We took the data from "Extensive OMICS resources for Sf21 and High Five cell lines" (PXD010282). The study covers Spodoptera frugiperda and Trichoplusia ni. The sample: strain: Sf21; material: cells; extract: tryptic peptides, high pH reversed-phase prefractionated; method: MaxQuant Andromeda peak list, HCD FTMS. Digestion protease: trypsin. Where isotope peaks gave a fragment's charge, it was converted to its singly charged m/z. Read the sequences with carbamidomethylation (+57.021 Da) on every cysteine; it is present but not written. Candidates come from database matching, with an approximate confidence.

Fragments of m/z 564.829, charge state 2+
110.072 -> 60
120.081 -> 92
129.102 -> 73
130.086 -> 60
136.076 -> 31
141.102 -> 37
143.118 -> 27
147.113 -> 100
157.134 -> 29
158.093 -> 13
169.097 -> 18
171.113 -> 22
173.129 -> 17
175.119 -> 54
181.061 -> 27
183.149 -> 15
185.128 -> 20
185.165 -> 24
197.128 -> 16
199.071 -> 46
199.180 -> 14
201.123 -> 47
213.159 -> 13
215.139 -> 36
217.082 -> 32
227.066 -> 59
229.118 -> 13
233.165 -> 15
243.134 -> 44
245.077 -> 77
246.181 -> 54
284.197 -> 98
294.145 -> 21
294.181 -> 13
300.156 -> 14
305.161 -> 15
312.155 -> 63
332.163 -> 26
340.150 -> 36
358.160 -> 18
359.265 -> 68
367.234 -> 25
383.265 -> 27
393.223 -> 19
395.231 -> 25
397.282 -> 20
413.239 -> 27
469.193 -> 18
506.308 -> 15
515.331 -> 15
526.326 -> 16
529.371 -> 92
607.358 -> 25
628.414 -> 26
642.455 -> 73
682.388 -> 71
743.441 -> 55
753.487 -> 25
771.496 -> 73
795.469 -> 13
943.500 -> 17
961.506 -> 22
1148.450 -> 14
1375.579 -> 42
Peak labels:
147.113,y1
246.181,y2
359.265,y3
529.371,y5
642.455,y6
771.496,y7
245.077,b2
358.160,b3
129.102,y1-H2O
130.086,y1-NH3
753.487,y7-H2O
227.066,b2-H2O
340.150,b3-H2O
469.193,b4-H2O
217.082,a2
284.197,int(LGI)
300.156,int(ELG)
383.265,int(GILV)
397.282,int(LGIL)
413.239,int(IELG)
Top hit: EDIELGILVK (0.99)
Modifications: none; Monoisotopic mass: 1127.6438 Da; Share of listed intensity explained: 45%; Cleavages seen: 7 of 9; Observed mass: 1127.643 Da; Order not fixed by the main ion series: E1-D2, G6-I7